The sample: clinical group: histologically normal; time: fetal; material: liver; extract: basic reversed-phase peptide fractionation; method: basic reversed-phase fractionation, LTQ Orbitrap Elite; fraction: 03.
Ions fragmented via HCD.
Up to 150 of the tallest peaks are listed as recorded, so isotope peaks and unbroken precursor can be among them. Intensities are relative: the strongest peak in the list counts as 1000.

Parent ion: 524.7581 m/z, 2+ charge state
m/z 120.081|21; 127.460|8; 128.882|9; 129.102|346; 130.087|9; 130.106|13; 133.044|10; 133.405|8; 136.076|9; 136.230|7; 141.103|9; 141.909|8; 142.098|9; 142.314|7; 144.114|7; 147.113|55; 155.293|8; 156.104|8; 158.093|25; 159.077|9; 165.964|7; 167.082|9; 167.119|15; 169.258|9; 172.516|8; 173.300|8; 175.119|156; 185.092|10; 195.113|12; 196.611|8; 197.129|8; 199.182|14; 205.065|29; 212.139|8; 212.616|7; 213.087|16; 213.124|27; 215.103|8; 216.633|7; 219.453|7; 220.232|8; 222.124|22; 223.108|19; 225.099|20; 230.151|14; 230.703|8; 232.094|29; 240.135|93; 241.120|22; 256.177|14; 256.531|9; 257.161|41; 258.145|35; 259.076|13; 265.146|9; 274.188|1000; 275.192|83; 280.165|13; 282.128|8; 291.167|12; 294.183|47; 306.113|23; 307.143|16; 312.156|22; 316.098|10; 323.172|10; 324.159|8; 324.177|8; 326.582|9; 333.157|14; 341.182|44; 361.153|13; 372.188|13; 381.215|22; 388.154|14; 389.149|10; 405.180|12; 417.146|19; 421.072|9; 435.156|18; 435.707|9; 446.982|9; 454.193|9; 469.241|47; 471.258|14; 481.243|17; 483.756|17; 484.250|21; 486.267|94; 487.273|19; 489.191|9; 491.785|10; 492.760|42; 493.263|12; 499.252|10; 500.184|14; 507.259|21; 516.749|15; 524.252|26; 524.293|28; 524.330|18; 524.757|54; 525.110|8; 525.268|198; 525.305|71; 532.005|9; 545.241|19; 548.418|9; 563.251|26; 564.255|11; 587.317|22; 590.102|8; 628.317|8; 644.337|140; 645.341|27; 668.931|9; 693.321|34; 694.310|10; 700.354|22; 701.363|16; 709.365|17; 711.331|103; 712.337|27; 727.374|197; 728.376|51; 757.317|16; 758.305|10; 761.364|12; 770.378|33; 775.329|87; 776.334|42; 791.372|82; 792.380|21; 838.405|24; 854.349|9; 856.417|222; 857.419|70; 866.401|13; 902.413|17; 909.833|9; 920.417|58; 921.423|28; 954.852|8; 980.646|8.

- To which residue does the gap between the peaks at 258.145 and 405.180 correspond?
  The two peaks differ by 147.035; this matches methionine (M) with oxidation, residue mass 147.035.

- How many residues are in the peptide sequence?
  A total of 9 residues.

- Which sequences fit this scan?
  KEM(ox)GTPDVR
ID confidence: 0.99
Alternative assignments: none

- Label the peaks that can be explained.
  158.093 = y1-NH3, 159.077 = internal GT, 175.119 = y1, 185.092 = internal PD-CO, 205.065 = internal M(ox)G, 213.087 = internal PD, 215.103 = internal DV, 230.151 = a2, 240.135 = b2-H2O, 241.120 = b2-NH3, 256.177 = y2-H2O, 257.161 = y2-NH3, 258.145 = b2, 274.188 = y2, 275.192 = y2 13C, 282.128 = b5²⁺, 306.113 = internal M(ox)GT, 312.156 = internal PDV, 341.182 = b3-CH4SO, 372.188 = y3-NH3, 388.154 = b3-NH3, 405.180 = b3, 435.156 = internal EM(ox)GT, 469.241 = y4-NH3, 486.267 = y4, 487.273 = y4 13C, 492.760 = prec-CH4SO²⁺, 493.263 = prec-CH4SO²⁺ 13C, 499.252 = b5-CH4SO, 524.757 = prec²⁺, 545.241 = b5-H2O, 563.251 = b5, 564.255 = b5 13C, 587.317 = y5, 644.337 = y6, 645.341 = y6 13C, 711.331 = b7-CH4SO, 712.337 = b7-CH4SO 13C, 727.374 = y7-CH4SO, 728.376 = y7-CH4SO 13C, 757.317 = b7-H2O, 758.305 = b7-NH3, 775.329 = b7, 776.334 = b7 13C, 791.372 = y7, 792.380 = y7 13C, 856.417 = y8-CH4SO, 857.419 = y8-CH4SO 13C, 902.413 = y8-H2O, 920.417 = y8, 921.423 = y8 13C

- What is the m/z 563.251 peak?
  m/z 563.251 is labelled b5, which refers to the first 5 residues (KEMGT), charge 1+.